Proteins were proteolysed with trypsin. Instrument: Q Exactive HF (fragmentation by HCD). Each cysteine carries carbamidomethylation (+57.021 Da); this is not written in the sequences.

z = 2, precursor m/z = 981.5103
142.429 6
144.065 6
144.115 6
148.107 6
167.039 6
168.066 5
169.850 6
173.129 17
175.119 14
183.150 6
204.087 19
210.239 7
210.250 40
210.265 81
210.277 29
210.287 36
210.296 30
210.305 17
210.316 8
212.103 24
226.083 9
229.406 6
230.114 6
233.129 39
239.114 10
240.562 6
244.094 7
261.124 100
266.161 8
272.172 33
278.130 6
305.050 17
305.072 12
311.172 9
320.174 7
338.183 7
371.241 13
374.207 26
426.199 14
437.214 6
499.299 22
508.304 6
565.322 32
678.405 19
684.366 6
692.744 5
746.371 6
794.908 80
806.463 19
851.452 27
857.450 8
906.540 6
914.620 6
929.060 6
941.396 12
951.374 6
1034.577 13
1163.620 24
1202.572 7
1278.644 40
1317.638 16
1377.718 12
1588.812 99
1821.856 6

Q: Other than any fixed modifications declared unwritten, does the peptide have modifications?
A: No, none.

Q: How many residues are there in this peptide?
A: 17 amino acid residues.

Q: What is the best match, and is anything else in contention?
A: PYLPNVDEEVQIGHVPR
Chance of being right: 0.99
Other contenders: nothing close

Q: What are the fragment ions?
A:
175.119 → y1
272.172 → y2
371.241 → y3
508.304 → y4
565.322 → y5
678.405 → y6
806.463 → y7
1034.577 → y9
1163.620 → y10
1278.644 → y11
1377.718 → y12
1588.812 → y14
794.908 → y14(2+)
851.452 → y15(2+)
261.124 → b2
374.207 → b3
233.129 → a2
212.103 → int. PN
311.172 → int. PNV
426.199 → int. PNVD

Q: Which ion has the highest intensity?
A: The peak at m/z 261.124 comes from b2, that is, the first 2 residues (PY), charge 1+.